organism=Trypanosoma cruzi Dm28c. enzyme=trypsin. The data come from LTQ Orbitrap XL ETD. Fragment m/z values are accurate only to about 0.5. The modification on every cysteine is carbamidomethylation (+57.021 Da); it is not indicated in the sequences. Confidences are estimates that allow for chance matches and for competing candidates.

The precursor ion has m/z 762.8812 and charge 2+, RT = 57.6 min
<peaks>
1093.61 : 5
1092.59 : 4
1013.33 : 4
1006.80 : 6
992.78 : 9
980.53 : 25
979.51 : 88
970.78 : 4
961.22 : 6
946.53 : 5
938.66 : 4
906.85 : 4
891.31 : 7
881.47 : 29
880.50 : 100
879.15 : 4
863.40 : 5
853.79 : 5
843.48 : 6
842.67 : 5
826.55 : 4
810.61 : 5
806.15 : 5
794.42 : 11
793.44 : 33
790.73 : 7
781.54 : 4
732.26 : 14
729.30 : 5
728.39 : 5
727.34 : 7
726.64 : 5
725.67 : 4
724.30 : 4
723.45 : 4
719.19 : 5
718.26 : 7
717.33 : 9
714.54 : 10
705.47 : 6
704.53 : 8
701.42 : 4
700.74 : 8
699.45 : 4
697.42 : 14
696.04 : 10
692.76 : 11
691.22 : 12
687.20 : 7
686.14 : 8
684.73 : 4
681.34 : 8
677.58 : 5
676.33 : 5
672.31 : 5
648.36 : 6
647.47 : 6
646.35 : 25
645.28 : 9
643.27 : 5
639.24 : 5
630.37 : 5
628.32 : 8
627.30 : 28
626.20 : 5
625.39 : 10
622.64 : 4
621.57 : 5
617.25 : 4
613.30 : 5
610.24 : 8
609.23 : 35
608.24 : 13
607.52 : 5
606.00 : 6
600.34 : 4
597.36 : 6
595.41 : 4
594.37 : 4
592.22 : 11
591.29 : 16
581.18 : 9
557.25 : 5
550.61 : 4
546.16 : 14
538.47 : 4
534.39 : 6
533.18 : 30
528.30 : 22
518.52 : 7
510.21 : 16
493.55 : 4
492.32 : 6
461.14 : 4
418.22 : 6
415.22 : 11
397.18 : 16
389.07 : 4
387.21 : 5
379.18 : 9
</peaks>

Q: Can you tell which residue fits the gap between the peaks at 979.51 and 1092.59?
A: Between the peaks lies a gap of 113.08, matching leucine or isoleucine (L/I), for which the residue mass is 113.08.

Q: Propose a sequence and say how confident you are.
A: ETTTIVSFLDNER
Match probability: 0.99

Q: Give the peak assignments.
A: y6(2+) at 397.18; b4-H2O at 415.22; y3 at 418.22; b5-H2O at 528.30; y4 at 533.18; b5 at 546.16; b6-H2O at 627.30; b6 at 645.28; y5 at 646.35; y5 13C at 647.47; b7 at 732.26; y6 at 793.44; y6 13C at 794.42; y7 at 880.50; y7 13C at 881.47; y8 at 979.51; y8 13C at 980.53; y9 at 1092.59

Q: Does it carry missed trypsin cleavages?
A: Zero.

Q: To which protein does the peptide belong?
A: Heat shock protein (TCDM_05266, V5DFF3), residues 34 to 46.